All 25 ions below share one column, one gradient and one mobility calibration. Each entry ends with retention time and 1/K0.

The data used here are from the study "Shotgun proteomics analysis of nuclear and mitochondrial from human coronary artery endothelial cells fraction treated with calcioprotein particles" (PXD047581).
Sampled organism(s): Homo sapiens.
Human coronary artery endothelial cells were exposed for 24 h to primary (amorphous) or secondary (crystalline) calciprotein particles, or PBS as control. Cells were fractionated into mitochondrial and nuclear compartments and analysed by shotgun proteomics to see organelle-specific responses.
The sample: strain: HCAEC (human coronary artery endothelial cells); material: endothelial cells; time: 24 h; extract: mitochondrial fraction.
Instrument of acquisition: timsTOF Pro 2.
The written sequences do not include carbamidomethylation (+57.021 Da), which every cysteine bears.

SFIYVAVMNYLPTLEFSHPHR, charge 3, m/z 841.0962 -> 1/K0 0.987, RT 50.9 min
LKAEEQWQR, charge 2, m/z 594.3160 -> 1/K0 0.894, RT 9.7 min
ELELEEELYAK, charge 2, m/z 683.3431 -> 1/K0 0.980, RT 33.5 min
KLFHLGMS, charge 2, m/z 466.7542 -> 1/K0 0.799, RT 20.4 min
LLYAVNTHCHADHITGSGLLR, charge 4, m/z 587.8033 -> 1/K0 0.877, RT 24.1 min
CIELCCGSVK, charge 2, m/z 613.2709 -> 1/K0 0.882, RT 17.0 min
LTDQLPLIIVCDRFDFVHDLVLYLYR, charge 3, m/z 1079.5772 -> 1/K0 1.087, RT 54.1 min
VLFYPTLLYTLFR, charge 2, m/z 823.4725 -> 1/K0 1.076, RT 54.2 min
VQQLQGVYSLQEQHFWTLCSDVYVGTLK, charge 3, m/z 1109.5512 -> 1/K0 1.113, RT 47.4 min
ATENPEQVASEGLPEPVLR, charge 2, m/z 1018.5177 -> 1/K0 1.141, RT 35.9 min
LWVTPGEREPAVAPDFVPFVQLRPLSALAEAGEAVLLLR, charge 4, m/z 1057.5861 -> 1/K0 1.065, RT 54.5 min
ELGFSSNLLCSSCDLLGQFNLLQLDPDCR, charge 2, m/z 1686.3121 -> 1/K0 1.502, RT 53.8 min
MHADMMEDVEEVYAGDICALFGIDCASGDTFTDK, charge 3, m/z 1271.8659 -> 1/K0 1.139, RT 53.1 min
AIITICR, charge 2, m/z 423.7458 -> 1/K0 0.761, RT 19.4 min
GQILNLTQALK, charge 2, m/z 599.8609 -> 1/K0 0.910, RT 34.8 min
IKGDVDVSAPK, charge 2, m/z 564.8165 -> 1/K0 0.886, RT 10.5 min
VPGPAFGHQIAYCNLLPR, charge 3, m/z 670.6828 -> 1/K0 0.877, RT 37.3 min
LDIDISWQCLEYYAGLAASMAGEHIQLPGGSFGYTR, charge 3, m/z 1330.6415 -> 1/K0 1.184, RT 54.4 min
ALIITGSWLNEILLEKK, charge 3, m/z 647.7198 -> 1/K0 0.897, RT 50.2 min
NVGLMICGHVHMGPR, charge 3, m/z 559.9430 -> 1/K0 0.811, RT 23.0 min
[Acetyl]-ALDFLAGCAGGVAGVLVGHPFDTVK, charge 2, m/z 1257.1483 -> 1/K0 1.327, RT 53.6 min
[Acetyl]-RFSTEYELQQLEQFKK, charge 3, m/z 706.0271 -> 1/K0 0.908, RT 36.7 min
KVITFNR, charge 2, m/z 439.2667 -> 1/K0 0.793, RT 9.7 min
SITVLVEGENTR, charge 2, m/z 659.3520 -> 1/K0 0.986, RT 23.6 min
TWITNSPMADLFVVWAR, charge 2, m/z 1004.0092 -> 1/K0 1.178, RT 53.5 min